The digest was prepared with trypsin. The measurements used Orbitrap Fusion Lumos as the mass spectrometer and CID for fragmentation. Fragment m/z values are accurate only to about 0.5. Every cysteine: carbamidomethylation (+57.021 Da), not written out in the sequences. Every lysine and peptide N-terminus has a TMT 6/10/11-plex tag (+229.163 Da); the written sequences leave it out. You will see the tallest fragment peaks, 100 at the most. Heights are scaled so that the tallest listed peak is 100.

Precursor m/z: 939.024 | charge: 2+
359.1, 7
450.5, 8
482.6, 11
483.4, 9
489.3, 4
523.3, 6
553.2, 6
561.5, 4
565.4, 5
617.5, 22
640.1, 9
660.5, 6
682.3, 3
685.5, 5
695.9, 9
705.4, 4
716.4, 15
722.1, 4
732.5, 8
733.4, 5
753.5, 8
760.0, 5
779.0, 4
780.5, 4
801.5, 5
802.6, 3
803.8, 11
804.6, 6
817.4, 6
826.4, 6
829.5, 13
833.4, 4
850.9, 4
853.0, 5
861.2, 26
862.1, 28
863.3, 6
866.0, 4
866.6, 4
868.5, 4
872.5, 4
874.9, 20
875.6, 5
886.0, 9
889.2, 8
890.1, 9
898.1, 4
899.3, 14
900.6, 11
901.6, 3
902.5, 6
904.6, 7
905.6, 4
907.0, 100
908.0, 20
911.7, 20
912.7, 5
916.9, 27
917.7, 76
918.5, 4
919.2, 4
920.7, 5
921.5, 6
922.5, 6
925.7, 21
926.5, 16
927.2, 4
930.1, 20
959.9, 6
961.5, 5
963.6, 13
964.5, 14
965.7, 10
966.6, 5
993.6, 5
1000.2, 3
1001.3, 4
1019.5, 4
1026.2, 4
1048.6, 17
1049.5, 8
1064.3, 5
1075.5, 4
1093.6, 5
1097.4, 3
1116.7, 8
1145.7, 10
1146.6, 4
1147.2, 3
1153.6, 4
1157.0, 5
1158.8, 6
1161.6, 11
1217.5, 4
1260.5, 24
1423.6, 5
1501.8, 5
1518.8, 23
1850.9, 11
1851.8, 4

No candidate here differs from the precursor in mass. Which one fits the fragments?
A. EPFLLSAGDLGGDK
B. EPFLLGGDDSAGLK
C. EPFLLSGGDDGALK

C, namely EPFLLSGGDDGALK. Match counts for b and y ions: 12 for A, 12 for B and 16 for C.

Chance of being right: 99%
Matched peaks:
489.3	y2
617.5	y4
732.5	y5
904.6	y7
961.5	y8
1048.6	y9
1161.6	y10
1518.8	y13
760.0	y13++
716.4	b4
829.5	b5
1145.7	b9
1260.5	b10
801.5	a5
930.1	parent-H2O++
905.6	y7 13C
1049.5	y9 13C
1146.6	b9 13C